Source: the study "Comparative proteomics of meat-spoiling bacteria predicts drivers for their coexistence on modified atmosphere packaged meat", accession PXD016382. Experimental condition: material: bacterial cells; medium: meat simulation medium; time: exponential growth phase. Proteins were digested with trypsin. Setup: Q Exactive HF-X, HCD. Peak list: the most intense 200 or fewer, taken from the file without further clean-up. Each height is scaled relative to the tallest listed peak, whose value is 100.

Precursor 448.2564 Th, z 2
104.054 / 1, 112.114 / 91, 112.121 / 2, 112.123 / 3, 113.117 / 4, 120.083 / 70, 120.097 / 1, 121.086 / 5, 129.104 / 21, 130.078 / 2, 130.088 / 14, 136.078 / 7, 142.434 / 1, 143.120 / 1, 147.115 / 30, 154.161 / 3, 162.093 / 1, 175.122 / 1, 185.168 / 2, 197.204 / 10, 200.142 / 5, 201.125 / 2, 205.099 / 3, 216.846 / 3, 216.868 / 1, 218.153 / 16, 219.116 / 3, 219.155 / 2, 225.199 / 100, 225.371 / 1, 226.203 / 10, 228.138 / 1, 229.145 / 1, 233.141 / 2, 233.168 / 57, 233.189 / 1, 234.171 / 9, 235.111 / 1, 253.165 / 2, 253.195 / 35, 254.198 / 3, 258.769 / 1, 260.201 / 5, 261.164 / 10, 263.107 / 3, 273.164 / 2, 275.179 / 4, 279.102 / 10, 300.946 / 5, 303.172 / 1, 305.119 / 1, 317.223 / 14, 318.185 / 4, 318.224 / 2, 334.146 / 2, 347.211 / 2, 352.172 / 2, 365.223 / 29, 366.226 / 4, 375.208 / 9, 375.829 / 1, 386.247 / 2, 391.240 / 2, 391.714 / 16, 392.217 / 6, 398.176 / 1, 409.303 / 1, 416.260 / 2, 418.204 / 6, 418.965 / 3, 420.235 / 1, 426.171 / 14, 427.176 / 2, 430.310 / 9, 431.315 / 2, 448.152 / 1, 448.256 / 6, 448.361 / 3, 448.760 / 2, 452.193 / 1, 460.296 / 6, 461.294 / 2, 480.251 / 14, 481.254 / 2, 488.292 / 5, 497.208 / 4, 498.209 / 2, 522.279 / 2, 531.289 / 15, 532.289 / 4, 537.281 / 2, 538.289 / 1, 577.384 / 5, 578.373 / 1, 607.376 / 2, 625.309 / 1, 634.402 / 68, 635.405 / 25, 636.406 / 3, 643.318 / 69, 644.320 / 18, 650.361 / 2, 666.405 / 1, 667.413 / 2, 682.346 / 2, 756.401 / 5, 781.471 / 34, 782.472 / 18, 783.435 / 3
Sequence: (+26.02)-ILYDFAK
ID confidence: fairly confident
Mods: an acetaldehyde adduct on the N-terminus
Mass error: +14.7 ppm
Share of listed intensity explained: 61%
Cleavages seen: 6 of 6
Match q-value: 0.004
Species: Brochothrix thermosphacta
Measured neutral mass: 894.498 Da
Order not fixed by the main ion series: none
Identified fragments:
112.114 a1
113.117 a1 iso1
120.083 F immonium
121.086 F immonium iso1
129.104 y1-H2O
130.088 y1-NH3
136.078 Y immonium
147.115 y1
200.142 y2-H2O
201.125 y2-NH3
218.153 y2
219.116 int(FA)
219.155 y2 iso1
225.199 a2
226.203 a2 iso1
235.111 int(DF-CO)
253.195 b2
254.198 b2 iso1
263.107 int(DF)
279.102 int(YD)
334.146 int(DFA)
347.211 y3-H2O
365.223 y3
366.226 y3 iso1
416.260 b3
426.171 int(YDF)
427.176 int(YDF) iso1
448.256 precursor 2+
448.760 precursor 2+ iso1
480.251 y4
481.254 y4 iso1
497.208 int(YDFA)
498.209 int(YDFA) iso1
531.289 b4
532.289 b4 iso1
625.309 y5-H2O
643.318 y5
644.320 y5 iso1
756.401 y6